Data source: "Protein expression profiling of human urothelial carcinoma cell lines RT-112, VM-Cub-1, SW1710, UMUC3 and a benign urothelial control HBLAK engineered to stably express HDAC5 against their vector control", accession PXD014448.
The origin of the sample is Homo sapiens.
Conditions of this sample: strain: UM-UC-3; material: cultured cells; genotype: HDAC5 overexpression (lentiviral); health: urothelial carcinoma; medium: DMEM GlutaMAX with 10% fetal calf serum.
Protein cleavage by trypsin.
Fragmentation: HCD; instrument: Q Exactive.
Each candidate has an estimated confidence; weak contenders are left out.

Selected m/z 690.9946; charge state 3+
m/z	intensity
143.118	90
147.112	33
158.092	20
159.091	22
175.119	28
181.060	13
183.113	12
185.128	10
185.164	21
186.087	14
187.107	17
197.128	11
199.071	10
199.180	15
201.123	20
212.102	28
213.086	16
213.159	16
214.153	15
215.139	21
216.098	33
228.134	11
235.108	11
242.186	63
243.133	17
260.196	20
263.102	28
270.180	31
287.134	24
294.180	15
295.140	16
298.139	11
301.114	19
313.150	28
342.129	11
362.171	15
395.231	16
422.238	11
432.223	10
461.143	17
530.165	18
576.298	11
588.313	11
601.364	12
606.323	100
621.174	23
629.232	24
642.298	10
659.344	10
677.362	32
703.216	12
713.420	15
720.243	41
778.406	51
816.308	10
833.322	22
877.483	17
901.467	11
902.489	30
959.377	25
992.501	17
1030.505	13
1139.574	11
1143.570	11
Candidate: (cam)-GADC(cam)C(cam)VLVFDVTAPNTFK
Estimated confidence: more likely than not
Measured neutral mass: 2069.962 Da
What each peak is:
147.112: y1 +K
294.180: y2 +F
395.231: y3 +T
606.323: y5 +PN
677.362: y6 +A
778.406: y7 +T
877.483: y8 +V
992.501: y9 +D
1139.574: y10 +F
186.087: b2 +(cam)-GA
301.114: b3 +D
461.143: b4 +C(cam)
621.174: b5 +C(cam)
720.243: b6 +V
833.322: b7 +L
588.313: y5-H2O
659.344: y6-H2O
158.092: a2
295.140: int(PNT-H2O)
313.150: int(PNT)
362.171: int(VFD)